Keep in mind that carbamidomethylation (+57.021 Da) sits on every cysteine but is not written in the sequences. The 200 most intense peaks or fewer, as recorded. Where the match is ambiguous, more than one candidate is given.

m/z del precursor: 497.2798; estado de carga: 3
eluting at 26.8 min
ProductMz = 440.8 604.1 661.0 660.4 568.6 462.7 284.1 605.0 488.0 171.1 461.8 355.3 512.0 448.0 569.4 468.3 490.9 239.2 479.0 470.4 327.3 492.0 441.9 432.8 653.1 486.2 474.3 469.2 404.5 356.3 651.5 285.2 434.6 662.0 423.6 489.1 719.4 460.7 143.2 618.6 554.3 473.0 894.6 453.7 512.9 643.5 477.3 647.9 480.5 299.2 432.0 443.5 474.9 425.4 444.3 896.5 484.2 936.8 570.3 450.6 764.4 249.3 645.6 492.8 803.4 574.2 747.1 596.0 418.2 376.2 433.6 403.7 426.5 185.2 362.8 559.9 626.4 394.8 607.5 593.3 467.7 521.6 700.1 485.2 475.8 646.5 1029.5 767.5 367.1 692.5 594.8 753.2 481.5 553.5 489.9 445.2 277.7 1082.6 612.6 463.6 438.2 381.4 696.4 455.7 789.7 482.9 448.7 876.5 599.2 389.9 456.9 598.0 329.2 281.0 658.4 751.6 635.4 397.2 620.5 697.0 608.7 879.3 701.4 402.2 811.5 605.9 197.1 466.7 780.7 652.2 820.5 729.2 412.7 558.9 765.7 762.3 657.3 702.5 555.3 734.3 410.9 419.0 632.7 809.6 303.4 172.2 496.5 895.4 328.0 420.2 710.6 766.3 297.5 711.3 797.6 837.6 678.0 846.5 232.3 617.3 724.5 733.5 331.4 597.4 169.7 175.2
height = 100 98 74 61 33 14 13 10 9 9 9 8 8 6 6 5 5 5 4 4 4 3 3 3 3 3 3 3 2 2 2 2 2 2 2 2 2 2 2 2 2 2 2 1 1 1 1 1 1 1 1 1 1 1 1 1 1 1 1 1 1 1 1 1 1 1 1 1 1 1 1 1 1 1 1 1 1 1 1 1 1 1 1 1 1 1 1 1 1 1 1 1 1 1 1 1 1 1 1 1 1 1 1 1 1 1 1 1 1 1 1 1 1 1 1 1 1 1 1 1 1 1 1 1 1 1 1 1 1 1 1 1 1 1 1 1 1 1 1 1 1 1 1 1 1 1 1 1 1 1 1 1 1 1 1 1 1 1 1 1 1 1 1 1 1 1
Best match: GLIAIKPSGVEYDK [99%]
Mods: none
Elemental formula: C68H112N16O21
Precursor error: -0.8 ppm
Matched intensity: 57%
Bond coverage: 5 of 13
Precursor neutral mass: 1488.818 Da
Marked peaks: b2 at 171.1, b3 at 284.1, b4 at 355.3, b4+i at 356.3, y12^3 at 440.8, y8^2 at 448.0, b5 at 468.3, y9^2 at 512.0, y10^2 at 568.6, y11^2 at 604.1, y12-H2O^2 at 651.5, y12^2 at 660.4

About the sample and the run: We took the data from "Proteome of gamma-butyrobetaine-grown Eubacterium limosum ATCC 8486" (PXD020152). Organism(s): Eubacterium limosum. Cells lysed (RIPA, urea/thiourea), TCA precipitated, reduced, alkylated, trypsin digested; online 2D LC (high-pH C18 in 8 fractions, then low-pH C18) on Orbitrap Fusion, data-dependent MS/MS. Sample details: strain: ATCC 8486; genome: CP019962.1; material: cells; treatment: gamma-butyrobetaine as growth substrate; dose: 50 mM; medium: defined anaerobic low salt medium. The protein sample was treated with trypsin for digestion. Instrument | Orbitrap Fusion. Fragment tolerance: 0.5 m/z.